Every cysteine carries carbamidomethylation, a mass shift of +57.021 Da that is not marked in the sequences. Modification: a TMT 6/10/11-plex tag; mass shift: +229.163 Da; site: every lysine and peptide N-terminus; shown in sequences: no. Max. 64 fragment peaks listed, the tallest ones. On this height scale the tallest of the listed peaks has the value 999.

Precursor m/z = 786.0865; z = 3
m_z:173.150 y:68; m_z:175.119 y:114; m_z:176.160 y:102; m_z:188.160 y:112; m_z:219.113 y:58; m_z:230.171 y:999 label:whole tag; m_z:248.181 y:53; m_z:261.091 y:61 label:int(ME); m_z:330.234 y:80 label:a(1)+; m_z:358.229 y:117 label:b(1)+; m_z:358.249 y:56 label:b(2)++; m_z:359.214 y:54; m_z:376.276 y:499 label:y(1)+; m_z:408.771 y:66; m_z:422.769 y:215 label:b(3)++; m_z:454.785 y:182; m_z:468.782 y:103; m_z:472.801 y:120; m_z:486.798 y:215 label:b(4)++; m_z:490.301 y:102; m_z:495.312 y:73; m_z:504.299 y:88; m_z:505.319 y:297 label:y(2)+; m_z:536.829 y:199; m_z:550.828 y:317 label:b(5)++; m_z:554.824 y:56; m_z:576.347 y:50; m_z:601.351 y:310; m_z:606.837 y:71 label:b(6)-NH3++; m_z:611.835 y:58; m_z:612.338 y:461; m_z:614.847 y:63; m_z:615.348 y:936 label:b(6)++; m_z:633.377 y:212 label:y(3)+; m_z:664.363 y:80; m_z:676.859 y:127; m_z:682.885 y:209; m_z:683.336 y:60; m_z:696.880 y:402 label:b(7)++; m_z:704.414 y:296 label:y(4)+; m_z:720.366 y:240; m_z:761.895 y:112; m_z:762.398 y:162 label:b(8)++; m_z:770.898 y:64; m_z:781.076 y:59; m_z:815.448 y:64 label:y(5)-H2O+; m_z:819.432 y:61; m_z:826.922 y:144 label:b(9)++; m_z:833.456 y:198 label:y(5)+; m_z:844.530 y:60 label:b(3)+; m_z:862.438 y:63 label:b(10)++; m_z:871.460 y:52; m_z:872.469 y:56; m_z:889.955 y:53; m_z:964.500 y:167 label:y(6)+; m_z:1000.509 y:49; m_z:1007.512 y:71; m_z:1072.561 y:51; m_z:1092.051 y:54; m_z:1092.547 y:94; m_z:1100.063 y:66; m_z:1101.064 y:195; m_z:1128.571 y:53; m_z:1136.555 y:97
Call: QKEQQEYMEAQEK, very strong, 99%
PTMs: only the fixed ones | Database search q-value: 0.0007 | Measured neutral mass: 2355.238 Da | Order not shown by the fragments: none

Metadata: The sample is from Mus musculus. Cleavage enzyme: trypsin. Tandem mass spectra were obtained on Q Exactive by means of HCD fragmentation.